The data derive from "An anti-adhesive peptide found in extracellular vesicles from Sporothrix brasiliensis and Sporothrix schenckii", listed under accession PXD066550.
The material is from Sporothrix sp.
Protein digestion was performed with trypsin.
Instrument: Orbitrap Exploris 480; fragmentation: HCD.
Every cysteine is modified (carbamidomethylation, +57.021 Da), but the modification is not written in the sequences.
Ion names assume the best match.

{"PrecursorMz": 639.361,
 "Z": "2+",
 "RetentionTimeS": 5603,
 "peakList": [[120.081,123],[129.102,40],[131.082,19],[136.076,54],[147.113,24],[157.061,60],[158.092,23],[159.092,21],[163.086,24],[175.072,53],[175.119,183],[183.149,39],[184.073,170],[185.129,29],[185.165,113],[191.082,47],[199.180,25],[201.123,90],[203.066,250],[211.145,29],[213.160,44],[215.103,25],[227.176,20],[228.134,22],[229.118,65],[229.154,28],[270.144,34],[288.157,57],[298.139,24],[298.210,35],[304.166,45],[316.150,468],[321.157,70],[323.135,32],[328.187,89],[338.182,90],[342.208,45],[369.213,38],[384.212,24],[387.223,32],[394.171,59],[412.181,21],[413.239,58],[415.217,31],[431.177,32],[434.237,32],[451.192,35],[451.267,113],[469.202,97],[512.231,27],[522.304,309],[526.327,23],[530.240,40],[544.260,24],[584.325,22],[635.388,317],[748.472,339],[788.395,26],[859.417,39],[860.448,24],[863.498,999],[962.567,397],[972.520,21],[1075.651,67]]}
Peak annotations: y1 = 175.119; y2 = 338.182; y3 = 451.267; y4 = 522.304; y5 = 635.388; y6 = 748.472; y7 = 863.498; y8 = 962.567; y9 = 1075.651; b2 = 203.066; b3 = 316.150; b4 = 415.217; y1-NH3 = 158.092; y2-NH3 = 321.157; y3-NH3 = 434.237; b3-H2O = 298.139; b5-H2O = 512.231; a2 = 175.072; a3 = 288.157; a4 = 387.223; internal LA = 185.129; internal LV-CO = 185.165; internal LL-CO = 199.180; internal DL-CO = 201.123; internal LV = 213.160; internal VD = 215.103; internal LL = 227.176; internal DL = 229.118; internal LLA = 298.210; internal DLV = 328.187; internal DLLA = 413.239; Y immonium = 136.076
Ranked matches:
1) SDLVDLLALYR (99%)
Mods: none; Theoretical neutral mass: 1276.7027 Da; From protein: homocitrate synthase (LYS21, A0ABP0DYN8); Protein positions: 181-191